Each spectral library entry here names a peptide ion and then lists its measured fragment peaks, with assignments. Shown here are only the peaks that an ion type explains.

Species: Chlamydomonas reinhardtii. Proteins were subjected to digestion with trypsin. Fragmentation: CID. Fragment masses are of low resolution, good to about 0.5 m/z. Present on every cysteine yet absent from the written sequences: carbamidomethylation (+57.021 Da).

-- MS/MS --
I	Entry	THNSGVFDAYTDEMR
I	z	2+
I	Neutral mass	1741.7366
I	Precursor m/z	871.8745
  Peak m/z norm. int. Annotation
    596.32      0.295       b(6)
    651.32      0.284       y(5)
    743.42      0.346       b(7)
    814.37      0.381       y(6)
    821.48      0.355   y(14) 2+
    858.34      0.379       b(8)
    863.03      0.562 precursor-H2O 2+
    885.42      0.457       y(7)
    929.42      0.327       b(9)
   1000.39      0.370       y(8)
   1001.47      0.235   y(8) 13C
   1147.48      0.928       y(9)
   1148.44      0.390   y(9) 13C
   1303.63      0.284      y(11)
   1390.62      0.506      y(12)
   1504.66      1.000      y(13)
   1505.65      0.632  y(13) 13C
Certainty: confident

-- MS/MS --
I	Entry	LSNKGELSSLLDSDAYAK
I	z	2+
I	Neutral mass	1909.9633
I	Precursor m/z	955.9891
  Peak m/z norm. int. Annotation
    452.23      0.171       y(4)
    629.32      0.222       b(6)
    654.28      0.420       y(6)
    655.34      0.105   y(6) 13C
    742.40      0.291       b(7)
    769.30      0.356       y(7)
    770.34      0.074   y(7) 13C
    799.07      0.269   y(15) 2+
    829.42      0.171       b(8)
    856.08      0.264   y(16) 2+
    882.44      0.434       y(8)
    883.42      0.094   y(8) 13C
    899.60      0.179   y(17) 2+
    916.47      0.114       b(9)
    947.19      0.213 precursor-H2O 2+
    995.51      0.236       y(9)
   1029.55      0.195      b(10)
   1082.59      0.373      y(10)
   1083.60      0.163  y(10) 13C
   1142.68      0.215      b(11)
   1169.61      0.738      y(11)
   1170.60      0.306  y(11) 13C
   1257.69      0.452      b(12)
   1258.64      0.159  b(12) 13C
   1282.68      0.547      y(12)
   1283.64      0.243  y(12) 13C
   1411.70      0.230      y(13)
   1412.68      0.095  y(13) 13C
   1459.78      0.269      b(14)
   1460.73      0.146  b(14) 13C
   1468.74      1.000      y(14)
   1469.75      0.504  y(14) 13C
   1530.83      0.097      b(15)
   1693.82      0.124      b(16)
Certainty: confident

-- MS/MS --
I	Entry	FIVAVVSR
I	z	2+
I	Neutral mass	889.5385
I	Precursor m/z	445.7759
  Peak m/z norm. int. Annotation
    233.34      0.342       a(2)
    243.25      0.059   b(2)-H2O
    261.29      0.347       b(2)
    332.39      0.048       a(3)
    360.31      0.138       b(3)
    361.29      0.176       y(3)
    436.96      0.208 precursor-H2O 2+
    460.32      0.159       y(4)
    530.34      0.106       b(5)
    531.35      0.350       y(5)
    532.34      0.060   y(5) 13C
    630.39      1.000       y(6)
    631.32      0.334   y(6) 13C
Certainty: confident

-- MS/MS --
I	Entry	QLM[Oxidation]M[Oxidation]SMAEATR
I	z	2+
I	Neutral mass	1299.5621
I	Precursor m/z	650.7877
  Peak m/z norm. int. Annotation
    347.27      0.080       y(3)
    372.22      0.066   b(3)-NH3
    476.20      0.097       y(4)
    530.27      0.094 y(9) 2+ or y(5)-NH3
    547.33      0.140       y(5)
    605.38      0.054   b(5)-H2O
    606.31      0.068   b(5)-NH3
    641.61      1.000 precursor-H2O 2+
    765.33      0.071       y(7)
    808.28      0.050   b(7)-NH3
    912.46      0.050       y(8)
   1059.49      0.057       y(9)
Certainty: confident